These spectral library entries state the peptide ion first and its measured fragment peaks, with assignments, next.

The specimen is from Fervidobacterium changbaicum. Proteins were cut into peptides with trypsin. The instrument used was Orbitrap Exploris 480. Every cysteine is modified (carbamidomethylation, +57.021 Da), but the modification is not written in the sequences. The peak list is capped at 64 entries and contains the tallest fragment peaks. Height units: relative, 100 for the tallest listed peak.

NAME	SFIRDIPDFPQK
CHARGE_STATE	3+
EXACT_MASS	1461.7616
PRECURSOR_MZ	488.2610
#mass,RelativeIntensity,Annotation
120.081,100,Imm-F
129.102,37,y1-H2O
130.086,12,y1-NH3
136.075,20,
143.118,37,
147.112,26,y1
171.113,8,
183.111,8,
185.166,7,
200.139,12,
201.124,14,
205.097,8,
207.112,98,a2
213.087,18,PD internal
213.159,7,
223.106,8,
226.119,40,PQ internal
226.552,79,
228.133,21,
235.107,20,b2
240.133,11,
244.131,12,
258.145,17,y2-NH3
262.118,23,
275.172,9,y2
276.135,9,
329.217,9,
331.140,8,
339.202,9,
342.180,12,
352.708,50,
360.156,10,PDF internal
366.190,29,y6^2
370.175,7,
372.223,81,y3
376.161,18,
385.219,26,IRD internal
400.983,12,
402.245,10,
418.994,37,
444.222,23,
470.307,33,
471.233,7,y8-H2O^2
472.219,8,
519.292,40,y4
532.280,7,
547.335,11,
549.319,10,
565.307,9,
615.336,9,
619.319,82,b5
634.322,21,y5
635.309,10,
688.373,8,y11^2
704.409,23,
705.400,22,
710.384,24,
731.367,42,y6
732.387,41,
733.409,12,
804.457,18,
805.473,11,
857.454,12,
944.481,15,b8
END
P(correct): 99%